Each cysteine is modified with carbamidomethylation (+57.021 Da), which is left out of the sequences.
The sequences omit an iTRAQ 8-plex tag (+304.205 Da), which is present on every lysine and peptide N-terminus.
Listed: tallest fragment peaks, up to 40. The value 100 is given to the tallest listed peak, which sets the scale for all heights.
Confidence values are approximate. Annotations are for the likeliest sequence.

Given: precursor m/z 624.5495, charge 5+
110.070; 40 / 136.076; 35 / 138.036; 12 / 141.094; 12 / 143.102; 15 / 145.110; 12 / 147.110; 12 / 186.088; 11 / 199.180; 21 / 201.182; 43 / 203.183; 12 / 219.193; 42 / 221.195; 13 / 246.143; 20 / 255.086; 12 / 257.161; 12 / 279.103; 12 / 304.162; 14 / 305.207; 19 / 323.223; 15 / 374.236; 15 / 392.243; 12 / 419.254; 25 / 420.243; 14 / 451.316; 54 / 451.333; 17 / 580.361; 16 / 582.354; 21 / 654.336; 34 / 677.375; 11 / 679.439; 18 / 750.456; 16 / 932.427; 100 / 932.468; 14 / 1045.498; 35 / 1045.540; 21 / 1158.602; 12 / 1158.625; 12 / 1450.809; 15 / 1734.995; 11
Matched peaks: 451.32 is y1; 580.36 is y2; 679.44 is y3; 750.46 is y4; 1450.81 is y12; 392.24 is b1; 654.34 is b3; 932.43 is b5; 1045.50 is b6; 1158.60 is b7; 186.09 is int(GAG); 110.07 is immonium H; 136.08 is immonium Y
Proposed sequence: SFDYDLLIIGAGVGGHGAALHAVEK (prob. 90%)
Mods: only the fixed ones | Chemical formula: C128[13C]14H224N36[15N]2O40 | Calculated monoisotopic mass: 3117.7072 Da | Mass error: +1.2 ppm | Matched intensity: 46% | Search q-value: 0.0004

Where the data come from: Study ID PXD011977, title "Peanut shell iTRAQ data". Sample species: Arachis hypogaea. Enzymatic digestion was performed using trypsin. Recorded on TripleTOF 5600.